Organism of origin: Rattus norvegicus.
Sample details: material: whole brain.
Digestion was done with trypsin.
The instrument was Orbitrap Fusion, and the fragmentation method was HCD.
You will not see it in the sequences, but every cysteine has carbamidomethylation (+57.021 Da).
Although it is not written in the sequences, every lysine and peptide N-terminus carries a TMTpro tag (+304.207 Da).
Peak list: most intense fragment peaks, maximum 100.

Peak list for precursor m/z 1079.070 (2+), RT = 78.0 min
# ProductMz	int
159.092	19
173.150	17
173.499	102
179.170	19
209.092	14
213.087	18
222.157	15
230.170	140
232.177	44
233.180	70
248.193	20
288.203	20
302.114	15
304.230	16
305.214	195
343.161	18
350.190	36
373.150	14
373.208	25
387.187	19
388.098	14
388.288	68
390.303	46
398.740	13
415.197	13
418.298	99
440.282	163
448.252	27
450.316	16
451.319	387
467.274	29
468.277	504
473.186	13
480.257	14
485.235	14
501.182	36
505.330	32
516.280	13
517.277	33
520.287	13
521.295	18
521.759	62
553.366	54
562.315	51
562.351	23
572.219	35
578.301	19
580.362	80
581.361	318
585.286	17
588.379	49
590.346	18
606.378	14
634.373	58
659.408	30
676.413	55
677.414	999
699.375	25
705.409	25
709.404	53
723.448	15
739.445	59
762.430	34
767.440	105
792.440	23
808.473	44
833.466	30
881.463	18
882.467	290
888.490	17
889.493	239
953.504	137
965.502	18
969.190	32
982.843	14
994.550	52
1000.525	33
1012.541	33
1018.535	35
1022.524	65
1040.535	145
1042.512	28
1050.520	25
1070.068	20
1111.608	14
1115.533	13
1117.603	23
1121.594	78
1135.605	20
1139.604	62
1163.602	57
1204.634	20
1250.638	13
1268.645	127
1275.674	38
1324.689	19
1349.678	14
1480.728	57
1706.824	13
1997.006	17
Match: YLWDASVEPDPEK
Reliability: 0.99
Also possible: -
Mods: only the fixed ones | Formula: C87[13C]14H151N17[15N]4O30 | Intensity explained: 69% | Cleavages seen: 12 of 12 | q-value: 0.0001 | Species: Rattus norvegicus | Precursor neutral mass: 2156.125 Da | Residues whose order the peaks leave open: none
Explained peaks: imm(W) (159.092); int. PD (213.087); int. WD (302.114); tag ion (305.214); int. WDA (373.150); int. ASVE (387.187); int. LWD (415.197); a1 (440.282); y1 (451.319); b1 (468.277); a2 (553.366); y2-H2O (562.351); y2 (580.362); b2 (581.361); y3-H2O (659.408); y3 (677.414); a3 (739.445); b3 (767.440); y4 (792.440); b4 (882.467); y5 (889.493); b5 (953.504); y6-H2O (1000.525); a6 (1012.541); y6 (1018.535); b6-H2O (1022.524); b6 (1040.535); p-H2O++ (1070.068); a7 (1111.608); y7 (1117.603); b7-H2O (1121.594); b7 (1139.604); y8 (1204.634); b8-H2O (1250.638); b8 (1268.645); y9 (1275.674); b10 (1480.728); b12 (1706.824)